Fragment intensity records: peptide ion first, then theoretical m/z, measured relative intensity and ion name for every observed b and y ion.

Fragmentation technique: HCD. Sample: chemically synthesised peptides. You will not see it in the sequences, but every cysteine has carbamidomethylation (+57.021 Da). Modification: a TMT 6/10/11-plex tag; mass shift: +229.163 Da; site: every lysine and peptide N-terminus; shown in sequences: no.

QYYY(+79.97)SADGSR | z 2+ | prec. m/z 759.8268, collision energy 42
175.119	37	y1
262.151	5	y2
319.172	100	y3
358.229	36	b1
434.199	22	y4
505.237	3	y5
521.292	20	b2
592.269	2	y6
684.355	18	b3
927.385	5	b4
998.362	2	y8
1014.417	2	b5
1200.481	3	b7

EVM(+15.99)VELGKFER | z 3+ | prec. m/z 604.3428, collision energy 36
175.119	100	y1
226.119	1	y3^2+
304.162	5	y2
359.213	36	b1
404.748	3	y4^2+
433.258	10	y5^2+
451.230	5	y3
458.281	30	b2
489.800	64	y6^2+
554.322	23	y7^2+
603.856	14	y8^2+
677.374	4	y9^2+
680.899	7	b8^2+
704.385	10	b4
726.908	5	y10^2+
754.433	4	b9^2+
808.488	2	y4
818.955	19	b10^2+
833.428	14	b5
865.509	11	y5
978.593	7	y6
1107.636	6	y7
1206.704	4	y8

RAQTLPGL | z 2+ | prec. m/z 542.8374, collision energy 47
132.102	10	y1
189.123	17	y2
286.176	100	y3
343.711	53	b4^2+
399.260	3	y4
400.253	13	b5^2+
448.779	3	b6^2+
457.308	41	b2
477.290	5	b7^2+
585.367	24	b3
686.415	49	b4
799.499	11	b5
953.573	3	b7

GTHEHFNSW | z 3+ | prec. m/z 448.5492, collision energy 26
205.097	45	y1
263.153	6	b3^2+
292.129	21	y2
327.674	7	b4^2+
388.239	6	b2
396.204	98	b5^2+
469.738	40	b6^2+
525.298	22	b3
526.759	100	b7^2+
570.275	82	b8^2+
654.341	49	b4
791.400	13	b5
938.468	2	b6

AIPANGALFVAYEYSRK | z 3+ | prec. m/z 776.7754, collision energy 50
301.207	100	b1
376.276	27	y1
391.740	1	y4^2+
414.291	59	b2
511.344	2	b3
532.377	2	y2
582.381	21	b4
619.409	2	y3
696.424	5	b5
753.446	14	b6
782.472	5	y4
824.483	13	b7
937.567	3	b8
1074.578	2	y6
1145.615	3	y7
1244.684	3	y8
1391.752	2	y9

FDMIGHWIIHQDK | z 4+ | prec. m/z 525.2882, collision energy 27
246.155	4	y2^2+
310.184	37	y3^2+
376.276	29	y1
378.714	30	y4^2+
435.256	13	y5^2+
435.914	40	y8^3+
454.921	32	y9^3+
465.739	43	b6^2+
491.303	56	y2
491.798	26	y6^2+
492.266	39	b2
492.616	9	y10^3+
493.930	22	b10^3+
536.296	41	y11^3+
536.617	56	b11^3+
558.779	29	b7^2+
574.959	18	b12^3+
584.837	100	y7^2+
615.321	37	b8^2+
619.361	33	y3
623.306	46	b3
653.367	20	y8^2+
671.863	43	b9^2+
681.878	45	y9^2+
736.390	13	b4
738.420	5	y10^2+
740.392	28	b10^2+
756.420	5	y4
793.412	32	b5
869.504	4	y5
930.471	4	b6
982.588	1	y6

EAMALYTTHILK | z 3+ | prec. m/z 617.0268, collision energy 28
359.213	1	b1
370.255	33	y4^2+
376.276	29	y1
420.779	12	y5^2+
471.303	8	y6^2+
489.360	100	y2
552.834	4	y7^2+
561.290	3	b3
602.444	63	y3
624.318	63	b9^2+
632.328	13	b4
680.860	46	b10^2+
737.402	11	b11^2+
739.503	19	y4
745.412	24	b5
745.934	1	y11^2+
840.550	7	y5
908.475	10	b6
941.598	3	y6
1009.523	7	b7
1110.570	10	b8

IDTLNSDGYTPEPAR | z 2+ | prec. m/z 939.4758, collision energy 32
175.119	18	y1
343.209	47	y3
343.254	29	b1
458.281	62	b2
559.329	24	b3
569.304	20	y5
670.352	6	y6
672.413	19	b4
786.456	14	b5
833.415	3	y7
873.488	6	b6
890.437	100	y8
988.515	63	b7
1005.464	6	y9
1045.536	9	b8
1092.496	10	y10
1206.539	16	y11
1208.600	14	b9
1309.647	16	b10
1319.623	10	y12
1420.670	32	y13
1535.697	33	y14
1703.833	3	b14

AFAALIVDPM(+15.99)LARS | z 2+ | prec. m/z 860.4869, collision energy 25
301.207	7	b1
448.276	5	b2
519.313	6	b3
590.350	7	b4
690.360	100	y6
703.434	12	b5
805.387	3	y7
807.966	4	b13^2+
816.518	11	b6
904.456	4	y8
915.586	5	b7
1017.540	3	y9
1030.613	66	b8
1130.624	2	y10
1201.661	1	y11
1272.698	2	y12
1419.766	1	y13

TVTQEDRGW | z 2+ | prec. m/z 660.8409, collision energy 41
205.097	28	y1
262.119	35	y2
331.218	84	b1
418.220	100	y3
430.286	64	b2
530.285	15	b7^2+
531.334	43	b3
533.247	41	y4
558.796	6	b8^2+
659.393	33	b4
662.289	7	y5
788.435	22	b5
790.348	7	y6
891.396	16	y7
903.462	30	b6
990.464	14	y8